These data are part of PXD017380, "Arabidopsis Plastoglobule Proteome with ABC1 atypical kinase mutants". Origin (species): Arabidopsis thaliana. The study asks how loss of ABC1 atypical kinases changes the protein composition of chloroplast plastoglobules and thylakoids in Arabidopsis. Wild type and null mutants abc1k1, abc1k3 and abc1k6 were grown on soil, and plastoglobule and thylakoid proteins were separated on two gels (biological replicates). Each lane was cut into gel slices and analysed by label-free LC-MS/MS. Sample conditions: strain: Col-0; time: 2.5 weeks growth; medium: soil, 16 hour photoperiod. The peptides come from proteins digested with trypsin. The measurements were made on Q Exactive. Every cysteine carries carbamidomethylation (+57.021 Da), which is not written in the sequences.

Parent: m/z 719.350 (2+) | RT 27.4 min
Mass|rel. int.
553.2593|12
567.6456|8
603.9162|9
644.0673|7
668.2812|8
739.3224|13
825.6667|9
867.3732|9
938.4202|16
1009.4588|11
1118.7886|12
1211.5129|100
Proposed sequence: LISDAAQADNYEK
Confidence in the match: almost certain, 99%
Could also be: none
Elemental formula: C61H96N16O24; Monoisotopic mass: 1436.6783 Da; Intensity explained: 79%; Bonds covered: 7 of 12; Source protein: Ketol-acid reductoisomerase, chloroplastic (At3g58610, Q05758); Species: Arabidopsis thaliana; Neutral mass: 1436.685 Da; Termini: one end was not made by the enzyme
Annotation:
ion	m/z
y_4	553.26
y_5	668.28
y_6	739.32
y_7	867.37
y_8	938.42
y_9	1009.46
y_11	1211.51